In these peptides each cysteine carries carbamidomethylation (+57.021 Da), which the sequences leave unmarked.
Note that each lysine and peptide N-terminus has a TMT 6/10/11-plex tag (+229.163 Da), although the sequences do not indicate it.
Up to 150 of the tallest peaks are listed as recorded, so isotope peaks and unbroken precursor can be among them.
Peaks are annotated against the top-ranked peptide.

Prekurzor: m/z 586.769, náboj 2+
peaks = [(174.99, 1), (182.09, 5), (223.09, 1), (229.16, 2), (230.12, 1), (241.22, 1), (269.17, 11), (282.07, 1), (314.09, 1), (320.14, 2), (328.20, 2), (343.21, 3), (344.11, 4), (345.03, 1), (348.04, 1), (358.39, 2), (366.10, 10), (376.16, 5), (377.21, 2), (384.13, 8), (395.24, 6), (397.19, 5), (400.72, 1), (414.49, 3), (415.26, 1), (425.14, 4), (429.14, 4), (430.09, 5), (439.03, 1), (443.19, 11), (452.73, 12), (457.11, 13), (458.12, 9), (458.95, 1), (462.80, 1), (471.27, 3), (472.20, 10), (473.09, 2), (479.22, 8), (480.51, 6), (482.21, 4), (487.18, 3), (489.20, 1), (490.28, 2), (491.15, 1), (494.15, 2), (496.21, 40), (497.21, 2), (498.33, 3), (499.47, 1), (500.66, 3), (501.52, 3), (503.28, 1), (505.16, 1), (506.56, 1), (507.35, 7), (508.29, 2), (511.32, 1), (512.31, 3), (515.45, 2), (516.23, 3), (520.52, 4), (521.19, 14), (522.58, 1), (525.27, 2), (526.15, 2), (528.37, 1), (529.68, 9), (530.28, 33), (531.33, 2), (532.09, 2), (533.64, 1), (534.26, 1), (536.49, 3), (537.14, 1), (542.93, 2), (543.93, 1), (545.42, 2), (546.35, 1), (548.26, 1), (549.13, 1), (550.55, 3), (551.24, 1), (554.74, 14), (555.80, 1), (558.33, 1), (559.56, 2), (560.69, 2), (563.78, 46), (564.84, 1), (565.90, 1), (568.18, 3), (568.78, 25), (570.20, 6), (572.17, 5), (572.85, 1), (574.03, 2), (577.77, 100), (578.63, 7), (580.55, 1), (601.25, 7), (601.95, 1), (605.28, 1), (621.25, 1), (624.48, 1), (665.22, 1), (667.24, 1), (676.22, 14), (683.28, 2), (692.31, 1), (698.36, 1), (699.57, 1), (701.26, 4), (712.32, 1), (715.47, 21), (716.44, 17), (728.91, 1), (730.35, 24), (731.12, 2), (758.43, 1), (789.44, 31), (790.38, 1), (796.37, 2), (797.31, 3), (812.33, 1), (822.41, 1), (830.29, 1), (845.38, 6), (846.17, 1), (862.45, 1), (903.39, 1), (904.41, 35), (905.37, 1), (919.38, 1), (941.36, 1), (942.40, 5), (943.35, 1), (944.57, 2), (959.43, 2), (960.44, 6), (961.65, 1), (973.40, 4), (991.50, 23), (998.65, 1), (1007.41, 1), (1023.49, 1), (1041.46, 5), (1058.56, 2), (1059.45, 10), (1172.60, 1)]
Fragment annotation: y1 182.09, y2 269.17, y3-H2O 366.10, y3 384.13, b2-H2O 472.20, b2-H2O M+1 473.09, y4-H2O 479.22, b2 490.28, b2 M+1 491.15, y5 568.18, prec-H2O^2 577.77, b4 676.22, y6 683.28, b5 789.44, b5 M+1 790.38, b6 904.41, b6 M+1 905.37, b7-H2O 973.40, b7 991.50
Likeliest peptide: MEDALDSY [99%]
Modifications: only the fixed ones | Backbone bonds with an ion: 6 of 7 | Source protein: Propionyl-CoA carboxylase alpha chain, mitochondrial (Pcca, P14882) | Position in protein: 475-482 | Protein's organism: Rattus norvegicus | Neutral mass: 1171.523 Da | Specificity: one end was not made by the enzyme | Order not fixed by the main ion series: M1-E2

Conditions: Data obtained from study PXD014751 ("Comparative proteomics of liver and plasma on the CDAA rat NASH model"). The specimen is from Rattus norvegicus. Conditions of this sample: strain: Han Wistar (RjHan:WI); time: 12 weeks on diet; diet: CDAA and CSAA animals mixed in one TMT plex. Protease for the digest: trypsin. Precursors were fragmented using CID; instrument: Orbitrap Fusion Lumos. MS2 resolution: low (0.5 m/z tolerance).